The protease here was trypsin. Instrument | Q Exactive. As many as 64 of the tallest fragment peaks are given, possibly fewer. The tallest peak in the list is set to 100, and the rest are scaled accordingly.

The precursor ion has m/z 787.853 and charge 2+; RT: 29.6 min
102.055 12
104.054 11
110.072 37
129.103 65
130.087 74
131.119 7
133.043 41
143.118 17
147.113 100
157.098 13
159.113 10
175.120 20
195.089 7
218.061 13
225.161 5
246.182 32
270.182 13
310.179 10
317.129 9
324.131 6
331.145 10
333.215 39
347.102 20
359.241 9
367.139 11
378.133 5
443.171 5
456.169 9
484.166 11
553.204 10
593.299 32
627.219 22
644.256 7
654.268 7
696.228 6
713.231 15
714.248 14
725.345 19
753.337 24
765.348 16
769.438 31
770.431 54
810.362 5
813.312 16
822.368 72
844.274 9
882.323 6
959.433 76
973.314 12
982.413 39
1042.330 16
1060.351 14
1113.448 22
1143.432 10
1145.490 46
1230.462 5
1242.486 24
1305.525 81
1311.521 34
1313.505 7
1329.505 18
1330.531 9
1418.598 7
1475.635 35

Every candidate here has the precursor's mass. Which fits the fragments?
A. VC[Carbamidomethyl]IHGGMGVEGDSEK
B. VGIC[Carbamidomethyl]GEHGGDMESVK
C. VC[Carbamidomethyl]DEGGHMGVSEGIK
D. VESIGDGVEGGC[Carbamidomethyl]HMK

Option B. The matched b and y ions number 2 for A, 18 for B, 2 for C and 2 for D.

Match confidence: firm
Labelled peaks: 102.055 E immonium, 104.054 M immonium, 110.072 H immonium, 129.103 a2, 130.087 y1-NH3, 133.043 C(cam) immonium, 147.113 y1, 157.098 b2, 195.089 internal-HG, 218.061 internal-C[Carbamidomethyl]G, 246.182 y2, 270.182 b3, 324.131 internal-GEH, 331.145 internal-GIC[Carbamidomethyl], 333.215 y3, 347.102 internal-C[Carbamidomethyl]GE, 367.139 internal-HGGD, 484.166 internal-C[Carbamidomethyl]GEH, 593.299 y5, 644.256 y12-H2O 2+, 725.345 a7, 753.337 b7, 765.348 y7, 810.362 b8, 822.368 y8, 959.433 y9, 982.413 b10, 1113.448 b11, 1145.490 y11, 1242.486 b12, 1305.525 y12, 1311.521 b13-H2O, 1418.598 y13, 1475.635 y14